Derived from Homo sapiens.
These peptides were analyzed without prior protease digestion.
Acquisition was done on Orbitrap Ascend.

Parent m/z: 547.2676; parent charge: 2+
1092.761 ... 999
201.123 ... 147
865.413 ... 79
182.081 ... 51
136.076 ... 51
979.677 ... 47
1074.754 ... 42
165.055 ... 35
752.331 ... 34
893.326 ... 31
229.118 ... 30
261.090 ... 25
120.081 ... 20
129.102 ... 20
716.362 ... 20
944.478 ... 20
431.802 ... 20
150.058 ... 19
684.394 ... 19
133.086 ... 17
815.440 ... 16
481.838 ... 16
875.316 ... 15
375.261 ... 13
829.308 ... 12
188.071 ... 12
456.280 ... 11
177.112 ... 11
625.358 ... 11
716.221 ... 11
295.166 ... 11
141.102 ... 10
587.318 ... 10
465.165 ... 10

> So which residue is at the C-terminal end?
Methionine, M.

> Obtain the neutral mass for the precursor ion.
Using (m/z − 1.00728) × 2, the mass is 1092.521 Da.

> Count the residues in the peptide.
Its length is 9 residues.

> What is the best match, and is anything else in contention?
DLLDKVMEM
ID confidence: secure

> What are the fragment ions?
150.058,y1 +M
752.331,y6
865.413,y7 +L
229.118,b2 +DL
684.394,b6
815.440,b7 +M
944.478,b8 +E
261.090,y2-H2O
201.123,a2
456.280,internal LDKV

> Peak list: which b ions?
b2, b6, b7 and b8.

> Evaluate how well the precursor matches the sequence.
Referenced to the computed m/z of 547.2670, the error is +1.0 ppm.